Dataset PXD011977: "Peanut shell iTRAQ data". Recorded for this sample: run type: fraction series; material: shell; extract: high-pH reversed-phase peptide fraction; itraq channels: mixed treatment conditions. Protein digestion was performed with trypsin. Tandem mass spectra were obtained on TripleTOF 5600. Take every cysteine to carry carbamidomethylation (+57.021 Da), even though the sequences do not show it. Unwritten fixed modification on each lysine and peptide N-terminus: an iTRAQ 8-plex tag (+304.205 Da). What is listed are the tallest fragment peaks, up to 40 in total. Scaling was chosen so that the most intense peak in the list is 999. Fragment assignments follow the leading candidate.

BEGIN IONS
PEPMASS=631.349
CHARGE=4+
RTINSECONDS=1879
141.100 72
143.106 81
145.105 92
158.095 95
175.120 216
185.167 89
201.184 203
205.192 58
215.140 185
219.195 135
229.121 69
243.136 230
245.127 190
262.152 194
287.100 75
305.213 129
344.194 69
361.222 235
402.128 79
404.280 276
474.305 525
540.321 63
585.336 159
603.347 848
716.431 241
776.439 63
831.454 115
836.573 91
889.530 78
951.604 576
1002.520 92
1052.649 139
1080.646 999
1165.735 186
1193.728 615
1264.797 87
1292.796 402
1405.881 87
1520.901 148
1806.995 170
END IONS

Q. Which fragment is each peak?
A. y1-NH3 (158.095); y1 (175.120); y2-NH3 (245.127); y2 (262.152); DGN internal (287.100); tag ion (305.213); y3-NH3 (344.194); y3 (361.222); b1 (404.280); y4 (474.305); y5-H2O (585.336); y5 (603.347); y6 (716.431); y7 (831.454); b2 (836.573); b3 (951.604); y9 (1002.520); a4 (1052.649); b4 (1080.646); a5 (1165.735); b5 (1193.728); a6 (1264.797); b6 (1292.796); b7 (1405.881); b8 (1520.901); b11 (1806.995)

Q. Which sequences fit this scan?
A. {"VKDELVLDGNDIELVSR": "99%"}

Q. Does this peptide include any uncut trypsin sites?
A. 1 left uncut: after K2.

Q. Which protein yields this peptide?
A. Large ribosomal subunit protein uL6 alpha-beta domain-containing protein (Ahy_A04g020925, A0A445DIT9), residues 142 to 158; number of other genes with the same peptide: 1.